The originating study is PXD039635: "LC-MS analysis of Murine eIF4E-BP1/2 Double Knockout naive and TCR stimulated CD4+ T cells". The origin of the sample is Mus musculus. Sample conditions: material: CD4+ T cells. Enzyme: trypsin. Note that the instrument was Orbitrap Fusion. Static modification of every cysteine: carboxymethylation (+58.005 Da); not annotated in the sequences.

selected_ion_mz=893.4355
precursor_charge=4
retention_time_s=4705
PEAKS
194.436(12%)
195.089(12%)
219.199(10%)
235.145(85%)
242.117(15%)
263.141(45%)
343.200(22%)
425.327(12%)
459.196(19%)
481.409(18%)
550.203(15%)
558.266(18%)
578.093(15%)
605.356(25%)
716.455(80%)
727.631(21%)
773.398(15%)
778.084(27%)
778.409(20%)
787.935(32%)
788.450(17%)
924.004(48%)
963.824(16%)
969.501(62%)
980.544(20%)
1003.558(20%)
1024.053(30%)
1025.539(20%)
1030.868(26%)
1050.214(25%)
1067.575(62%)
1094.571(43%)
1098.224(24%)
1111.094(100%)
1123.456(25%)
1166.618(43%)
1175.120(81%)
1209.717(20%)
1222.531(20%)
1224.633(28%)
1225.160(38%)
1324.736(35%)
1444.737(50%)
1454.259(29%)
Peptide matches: {"VYCGPSPSCLVQSSSLSNAHIDYTTKPAIIFR": "90%"}
PTMs: only the fixed ones | Calculated monoisotopic mass: 3569.7171 Da | Precursor mass error: -1.2 ppm | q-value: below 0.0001 | Protein match: Host cell factor 1 (Hcfc1, Q61191) | Protein positions: 1961-1992 | Taxon: Mus musculus
Fragment annotation: y(6) 716.455, y(10) 1209.717, y(10)++ 605.356, y(11) 1324.736, y(13)++ 787.935, y(16)++ 924.004, y(17)++ 980.544, y(18)++ 1024.053, y(19)++ 1067.575, y(20)++ 1111.094, y(21)++ 1175.120, y(26)+++ 969.501, y(28)+++ 1030.868, b(2) 263.141, b(10) 1123.456, b(11) 1222.531, y(21)-NH3++ 1166.618, y(26)-H2O++ 1444.737, a(2) 235.145, internal GPS 242.117, internal PSCL 459.196, internal PSCLV 558.266